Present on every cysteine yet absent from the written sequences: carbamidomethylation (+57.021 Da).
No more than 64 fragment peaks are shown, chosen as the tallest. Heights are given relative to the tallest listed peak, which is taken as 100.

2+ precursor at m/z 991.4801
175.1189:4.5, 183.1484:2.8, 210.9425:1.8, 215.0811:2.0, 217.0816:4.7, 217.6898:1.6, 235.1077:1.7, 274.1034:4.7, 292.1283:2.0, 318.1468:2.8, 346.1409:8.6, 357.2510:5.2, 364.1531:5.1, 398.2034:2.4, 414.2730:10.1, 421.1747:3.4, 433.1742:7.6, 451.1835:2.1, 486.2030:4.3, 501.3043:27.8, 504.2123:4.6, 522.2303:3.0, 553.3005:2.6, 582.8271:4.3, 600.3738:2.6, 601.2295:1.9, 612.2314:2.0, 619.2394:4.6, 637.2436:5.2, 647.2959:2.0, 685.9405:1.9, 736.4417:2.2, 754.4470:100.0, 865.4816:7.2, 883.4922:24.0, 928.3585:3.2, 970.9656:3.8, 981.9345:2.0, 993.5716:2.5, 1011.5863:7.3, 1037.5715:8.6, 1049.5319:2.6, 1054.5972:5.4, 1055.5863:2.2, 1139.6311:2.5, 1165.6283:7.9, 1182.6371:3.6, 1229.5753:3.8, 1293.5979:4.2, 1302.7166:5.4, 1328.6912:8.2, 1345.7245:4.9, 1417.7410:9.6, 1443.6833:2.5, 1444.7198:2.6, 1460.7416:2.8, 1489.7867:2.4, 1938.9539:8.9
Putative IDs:
#1 DTFSADYQK(carb)EPGVSGPLK (0.90)
Modifications: carbamylation on K9; Chemical formula: C87H132N22O31; Share of listed intensity explained: 74%; Cleavages seen: 13 of 17; From protein: Bifunctional glucose-1-phosphatase/inositol phosphatase (agp, A0A7H8UID6); Protein positions: 209-226; Taxon: Enterobacter cloacae; Order taken from the database: D1-T2, P11-G12, P16-K18
Peak identities: 217.0816: b2+, 235.1077: int(FS), 274.1034: int(SAD), 292.1283: int(YQ), 346.1409: b3-H2O+, 357.2510: y3+, 364.1531: b3+, 398.2034: int(K(carb)EP), 414.2730: y4+, 421.1747: int(FSAD), 433.1742: b4-H2O+, 451.1835: b4+, 501.3043: y5+, 504.2123: b5-H2O+, 582.8271: y11-H2O++, 600.3738: y6+, 619.2394: b6-H2O+, 637.2436: b6+, 736.4417: y8-H2O+, 754.4470: y8+, 865.4816: y9-H2O+, 883.4922: y9+, 1037.5715: y10-NH3+, 1054.5972: y10+, 1165.6283: y11-NH3+, 1182.6371: y11+, 1328.6912: y12-NH3+, 1345.7245: y12+, 1460.7416: y13+

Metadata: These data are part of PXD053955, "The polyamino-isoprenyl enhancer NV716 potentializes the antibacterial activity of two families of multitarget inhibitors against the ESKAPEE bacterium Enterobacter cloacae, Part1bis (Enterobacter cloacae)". This sample is of Enterobacter cloacae origin. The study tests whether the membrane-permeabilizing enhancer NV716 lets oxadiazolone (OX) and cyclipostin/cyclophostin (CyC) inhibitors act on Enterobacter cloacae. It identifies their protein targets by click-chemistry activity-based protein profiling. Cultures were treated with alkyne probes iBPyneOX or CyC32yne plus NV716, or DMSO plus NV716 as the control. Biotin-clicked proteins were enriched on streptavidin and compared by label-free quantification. Experimental condition: strain: ATCC 23355; material: cell lysate; extract: streptavidin enrichment of click-labelled proteins. Proteolytic enzyme: trypsin. Measured on Q Exactive Plus. The peak lists were processed by MaxQuant, which moves fragments of known charge to their 1+ m/z.